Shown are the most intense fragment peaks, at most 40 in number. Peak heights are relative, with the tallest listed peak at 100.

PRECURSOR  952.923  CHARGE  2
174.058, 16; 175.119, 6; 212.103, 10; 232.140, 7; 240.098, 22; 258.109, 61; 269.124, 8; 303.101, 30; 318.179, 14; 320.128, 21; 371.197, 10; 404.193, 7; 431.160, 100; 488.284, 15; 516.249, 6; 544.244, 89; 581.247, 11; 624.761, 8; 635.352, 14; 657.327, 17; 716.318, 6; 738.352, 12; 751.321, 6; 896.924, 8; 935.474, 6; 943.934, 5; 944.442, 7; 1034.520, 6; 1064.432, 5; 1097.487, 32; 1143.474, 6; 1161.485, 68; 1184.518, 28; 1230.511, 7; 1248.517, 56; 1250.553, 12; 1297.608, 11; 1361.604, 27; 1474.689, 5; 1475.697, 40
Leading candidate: [Acetyl]-MEQLLSPSNM[Oxidation]SEESHK (0.99)
Modifications: acetylation on the N-terminus and oxidation on M10 | Elemental formula: C77H125N21O31S2 | Monoisotopic mass: 1903.8292 Da | Bonds covered: 8 of 15 | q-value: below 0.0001 | Order not shown by the fragments: S8-M10, S11-K16
Assigned peaks:
174.058, 16 <b1>; 175.119, 6 <?>; 212.103, 10 <?>; 232.140, 7 <?>; 240.098, 22 <internal-EQ-H2O>; 258.109, 61 <internal-EQ>; 269.124, 8 <?>; 303.101, 30 <b2>; 318.179, 14 <?>; 320.128, 21 <?>; 371.197, 10 <?>; 404.193, 7 <?>; 431.160, 100 <b3>; 488.284, 15 <?>; 516.249, 6 <a4>; 544.244, 89 <b4>; 581.247, 11 <y10++>; 624.761, 8 <y11++>; 635.352, 14 <?>; 657.327, 17 <b5>; 716.318, 6 <y6>; 738.352, 12 <?>; 751.321, 6 <?>; 896.924, 8 <?>; 935.474, 6 <?>; 943.934, 5 <?>; 944.442, 7 <?>; 1034.520, 6 <?>; 1064.432, 5 <y9>; 1097.487, 32 <y10-CH4SO>; 1143.474, 6 <y10-H2O>; 1161.485, 68 <y10>; 1184.518, 28 <y11-CH4SO>; 1230.511, 7 <y11-H2O>; 1248.517, 56 <y11>; 1250.553, 12 <?>; 1297.608, 11 <y12-CH4SO>; 1361.604, 27 <y12>; 1474.689, 5 <y13>; 1475.697, 40 <?>

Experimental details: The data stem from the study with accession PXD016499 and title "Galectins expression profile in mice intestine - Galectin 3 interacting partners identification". Organism: Mus musculus. The sample: strain: C57BL/6; material: jejunum enterocytes. The digest was prepared with trypsin. Fragmented by HCD.